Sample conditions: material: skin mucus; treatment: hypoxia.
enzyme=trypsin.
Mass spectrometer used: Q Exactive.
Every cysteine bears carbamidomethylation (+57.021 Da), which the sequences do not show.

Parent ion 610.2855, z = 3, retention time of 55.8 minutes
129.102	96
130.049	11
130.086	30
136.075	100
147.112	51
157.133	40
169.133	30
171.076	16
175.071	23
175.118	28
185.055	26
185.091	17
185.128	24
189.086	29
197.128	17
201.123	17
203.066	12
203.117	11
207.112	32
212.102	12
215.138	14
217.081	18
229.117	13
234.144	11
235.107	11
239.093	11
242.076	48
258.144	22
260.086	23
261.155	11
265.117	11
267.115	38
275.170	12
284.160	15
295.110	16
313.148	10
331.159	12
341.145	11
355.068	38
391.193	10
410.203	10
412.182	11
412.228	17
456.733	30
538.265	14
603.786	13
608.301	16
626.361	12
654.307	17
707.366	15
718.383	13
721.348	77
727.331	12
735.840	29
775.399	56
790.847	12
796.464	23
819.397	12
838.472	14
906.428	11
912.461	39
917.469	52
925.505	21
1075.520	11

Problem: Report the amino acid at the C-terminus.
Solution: Arginine, written R.

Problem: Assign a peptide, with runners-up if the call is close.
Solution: DSGVYTMYHGTSVANAR
Confidence in the match: high, 90%

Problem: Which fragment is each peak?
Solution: 136.08 is Imm-Y, 175.07 is a2, 175.12 is y1, 185.06 is b2-18, 203.07 is b2, 242.08 is b3-18, 258.14 is internal-SVA, 260.09 is b3, 341.15 is b4-18, 456.73 is y9^2+, 538.27 is y10^2+, 603.79 is y11^2+, 654.31 is y12^2+, 718.38 is y7, 727.33 is y13-17^2+, 735.84 is y13^2+, 775.40 is y8, 912.46 is y9, 1075.52 is y10

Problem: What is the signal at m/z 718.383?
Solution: The peak at m/z 718.383 comes from y7, that is, the last 7 residues (TSVANAR), charge 1+.